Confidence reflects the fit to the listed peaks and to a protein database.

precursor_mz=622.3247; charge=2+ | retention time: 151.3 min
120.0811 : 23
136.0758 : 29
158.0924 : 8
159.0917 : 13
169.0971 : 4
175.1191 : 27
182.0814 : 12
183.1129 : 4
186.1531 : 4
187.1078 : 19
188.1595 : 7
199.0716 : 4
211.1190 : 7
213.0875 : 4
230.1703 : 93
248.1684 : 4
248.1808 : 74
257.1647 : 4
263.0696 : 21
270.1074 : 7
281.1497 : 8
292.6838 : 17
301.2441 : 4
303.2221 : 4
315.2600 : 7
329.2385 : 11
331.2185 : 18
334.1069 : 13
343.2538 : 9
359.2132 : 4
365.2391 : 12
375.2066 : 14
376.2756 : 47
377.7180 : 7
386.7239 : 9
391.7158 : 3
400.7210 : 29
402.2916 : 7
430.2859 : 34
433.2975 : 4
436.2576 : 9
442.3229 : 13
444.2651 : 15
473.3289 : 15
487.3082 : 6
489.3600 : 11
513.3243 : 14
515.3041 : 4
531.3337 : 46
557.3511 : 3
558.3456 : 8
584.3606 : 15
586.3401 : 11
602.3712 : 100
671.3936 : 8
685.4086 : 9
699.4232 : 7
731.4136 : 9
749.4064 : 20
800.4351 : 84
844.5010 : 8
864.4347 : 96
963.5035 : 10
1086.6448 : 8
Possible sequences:
1. (+229.16)-TVTAM(+15.99)DVVY (confidence 99%)
Modified residues: a TMT 6/10/11-plex tag on the N-terminus and oxidation on M5; Molecular formula: C52[13C]4H91N10[15N]O18S; Calculated mass: 1242.6369 Da; Precursor mass error: -1.6 ppm; Explained intensity: 53%; From protein: Histone H4 (H4C1, P62805); Taxon: Homo sapiens; Specificity: one end was not made by the enzyme
Annotation:
120.0811 : 23 n/a
136.0758 : 29 imm Y
158.0924 : 8 n/a
159.0917 : 13 n/a
169.0971 : 4 n/a
175.1191 : 27 n/a
182.0814 : 12 y1+
183.1129 : 4 n/a
186.1531 : 4 n/a
187.1078 : 19 n/a
188.1595 : 7 n/a
199.0716 : 4 n/a
211.1190 : 7 n/a
213.0875 : 4 n/a
230.1703 : 93 tag ion
248.1684 : 4 n/a
248.1808 : 74 n/a
257.1647 : 4 n/a
263.0696 : 21 n/a
270.1074 : 7 n/a
281.1497 : 8 y2+
292.6838 : 17 n/a
301.2441 : 4 n/a
303.2221 : 4 a1+
315.2600 : 7 n/a
329.2385 : 11 n/a
331.2185 : 18 b1+
334.1069 : 13 internal AM(+15.99)D
343.2538 : 9 n/a
359.2132 : 4 n/a
365.2391 : 12 n/a
375.2066 : 14 n/a
376.2756 : 47 n/a
377.7180 : 7 n/a
386.7239 : 9 n/a
391.7158 : 3 n/a
400.7210 : 29 n/a
402.2916 : 7 a2+
430.2859 : 34 b2+
433.2975 : 4 n/a
436.2576 : 9 n/a
442.3229 : 13 n/a
444.2651 : 15 n/a
473.3289 : 15 n/a
487.3082 : 6 n/a
489.3600 : 11 n/a
513.3243 : 14 b3-H2O+
515.3041 : 4 n/a
531.3337 : 46 b3+
557.3511 : 3 n/a
558.3456 : 8 n/a
584.3606 : 15 b4-H2O+
586.3401 : 11 n/a
602.3712 : 100 b4+
671.3936 : 8 n/a
685.4086 : 9 b5-CH4SO+
699.4232 : 7 n/a
731.4136 : 9 n/a
749.4064 : 20 b5+
800.4351 : 84 b6-CH4SO+
844.5010 : 8 n/a
864.4347 : 96 b6+
963.5035 : 10 b7+
1086.6448 : 8 n/a

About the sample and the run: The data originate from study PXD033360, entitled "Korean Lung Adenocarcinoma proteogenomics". Origin (species): Homo sapiens. Recorded for this sample: material: lung tissue; clinical group: never-smoker lung adenocarcinoma without EGFR or ALK alteration; extract: tryptic peptides, high-pH reversed-phase fraction, global proteome; fraction: 10. Cleavage enzyme: trypsin. Run on Q Exactive, fragmented with HCD.